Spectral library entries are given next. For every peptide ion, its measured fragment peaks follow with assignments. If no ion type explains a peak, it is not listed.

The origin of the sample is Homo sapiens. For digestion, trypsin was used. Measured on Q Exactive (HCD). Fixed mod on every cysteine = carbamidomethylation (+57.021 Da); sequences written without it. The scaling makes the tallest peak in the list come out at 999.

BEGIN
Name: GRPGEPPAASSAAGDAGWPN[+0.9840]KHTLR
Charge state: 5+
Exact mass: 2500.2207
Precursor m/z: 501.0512
#mz	Abund	Ion
102.0554	168	immonium E
110.0715	284	immonium H
159.0917	657	immonium W
175.1188	494	y1
197.1042	189	b2-NH3
214.1295	147	b2
244.0930	142	int(AGD)
284.1239	119	int(PGE)
297.6529	412	b6(2+)
346.1790	256	b7(2+)
368.2041	111	b4
389.2502	120	y3
417.2168	170	b9(2+)
433.7453	481	y7(2+)
469.2505	358	a5
497.2466	999	b5
526.3128	235	y4
555.2930	123	y9(2+)
582.2958	128	y10-NH3(2+)
590.8137	258	y10(2+)
594.2993	360	b6
654.4077	267	y5
676.8350	150	y12(2+)
712.3578	109	y13(2+)
712.8562	170	y13(2+) M+1
747.8744	98	y14(2+)
866.4832	897	y7
END
How sure: very high

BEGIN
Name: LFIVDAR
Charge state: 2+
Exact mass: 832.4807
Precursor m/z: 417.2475
#mz	Abund	Ion
120.0807	915	immonium F
158.0919	83	y1-NH3
175.1181	222	y1
229.1284	32	y2-NH3
233.1639	581	a2
246.1552	999	y2
261.1594	175	b2
344.1559	47	y3-NH3
361.1819	118	y3
460.2480	212	y4
573.3333	478	y5
720.4031	186	y6
END
How sure: very high